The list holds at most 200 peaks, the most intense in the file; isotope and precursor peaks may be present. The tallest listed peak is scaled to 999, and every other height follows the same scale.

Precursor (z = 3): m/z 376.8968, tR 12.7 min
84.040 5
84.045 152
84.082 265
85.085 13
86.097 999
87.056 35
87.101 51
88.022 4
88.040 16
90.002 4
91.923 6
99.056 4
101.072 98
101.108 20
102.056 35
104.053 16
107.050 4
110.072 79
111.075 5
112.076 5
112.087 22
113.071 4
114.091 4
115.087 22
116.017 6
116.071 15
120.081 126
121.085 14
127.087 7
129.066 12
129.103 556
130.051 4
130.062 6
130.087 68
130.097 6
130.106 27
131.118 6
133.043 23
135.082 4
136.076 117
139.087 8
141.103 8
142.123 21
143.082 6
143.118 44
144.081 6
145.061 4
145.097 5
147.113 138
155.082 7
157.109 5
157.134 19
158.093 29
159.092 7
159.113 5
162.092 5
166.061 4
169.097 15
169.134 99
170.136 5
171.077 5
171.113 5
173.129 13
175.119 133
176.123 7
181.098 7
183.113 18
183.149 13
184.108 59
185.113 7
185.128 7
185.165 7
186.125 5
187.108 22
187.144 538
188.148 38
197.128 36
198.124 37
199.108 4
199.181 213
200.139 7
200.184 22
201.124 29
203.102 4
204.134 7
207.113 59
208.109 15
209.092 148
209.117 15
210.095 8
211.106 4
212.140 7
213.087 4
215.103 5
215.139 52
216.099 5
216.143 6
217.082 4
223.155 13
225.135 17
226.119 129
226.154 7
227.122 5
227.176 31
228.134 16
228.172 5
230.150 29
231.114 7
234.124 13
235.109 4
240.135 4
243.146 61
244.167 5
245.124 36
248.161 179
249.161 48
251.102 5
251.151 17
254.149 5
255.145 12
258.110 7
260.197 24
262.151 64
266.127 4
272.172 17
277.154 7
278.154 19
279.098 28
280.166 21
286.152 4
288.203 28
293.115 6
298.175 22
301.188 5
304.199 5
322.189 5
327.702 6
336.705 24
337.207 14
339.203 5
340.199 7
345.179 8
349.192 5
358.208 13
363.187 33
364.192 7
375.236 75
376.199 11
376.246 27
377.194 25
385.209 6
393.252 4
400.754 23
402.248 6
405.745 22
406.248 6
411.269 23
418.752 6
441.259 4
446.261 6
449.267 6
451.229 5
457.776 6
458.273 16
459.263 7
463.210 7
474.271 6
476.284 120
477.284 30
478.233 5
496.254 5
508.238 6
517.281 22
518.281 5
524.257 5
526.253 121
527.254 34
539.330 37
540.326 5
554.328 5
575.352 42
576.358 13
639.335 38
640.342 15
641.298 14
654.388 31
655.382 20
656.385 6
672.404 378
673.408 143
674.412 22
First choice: TLNKPVTLSR (99%)
Modified residues: none
Molecular formula: C49H89N15O15
Theoretical neutral mass: 1127.6663 Da
Matched intensity: 48%
Cleavages seen: 8 of 9
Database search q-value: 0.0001
Species: Mus musculus
Fragment annotation: 84.082 = imm(K-NH3) | 85.085 = imm(K-NH3) isotope | 86.097 = imm(L/I) | 87.056 = imm(N) | 87.101 = imm(L/I) isotope | 101.108 = imm(K) | 112.087 = imm(R-NH3) | 157.109 = y(1)-H2O | 158.093 = y(1)-NH3 | 173.129 = internal VT-CO | 175.119 = y(1) | 176.123 = y(1) isotope | 183.113 = internal VT-H2O | 187.144 = a(2) | 188.148 = a(2) isotope | 197.128 = b(2)-H2O | 200.139 = internal LN-CO | 201.124 = internal VT | 215.139 = b(2) | 216.143 = b(2) isotope | 226.154 = internal KP | 228.134 = internal LN | 243.146 = internal NK | 245.124 = y(2)-NH3 | 262.151 = y(2) | 280.166 = internal PVT-H2O | 298.175 = internal PVT | 301.188 = a(3) | 327.702 = y(6)-H2O++ | 336.705 = y(6)++ | 337.207 = y(6)++ isotope | 340.199 = internal NKP | 358.208 = y(3)-NH3 | 375.236 = y(3) | 400.754 = y(7)++ | 449.267 = y(8)-NH3++ | 457.776 = y(8)++ | 458.273 = y(4)-H2O | 476.284 = y(4) | 477.284 = y(4) isotope | 554.328 = b(5) | 575.352 = y(5) | 576.358 = y(5) isotope | 654.388 = y(6)-H2O | 655.382 = y(6)-NH3 | 656.385 = y(6)-NH3 isotope | 672.404 = y(6) | 673.408 = y(6) isotope | 674.412 = y(6) 2nd isotope

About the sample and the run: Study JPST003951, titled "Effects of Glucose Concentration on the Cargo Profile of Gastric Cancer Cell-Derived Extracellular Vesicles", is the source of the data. The sample was prepared from Mus musculus. Sample details: strain: GAN-KP gastric cancer cells; material: extracellular vesicles from conditioned medium. Protease for the digest: trypsin. The spectra were recorded on Q Exactive.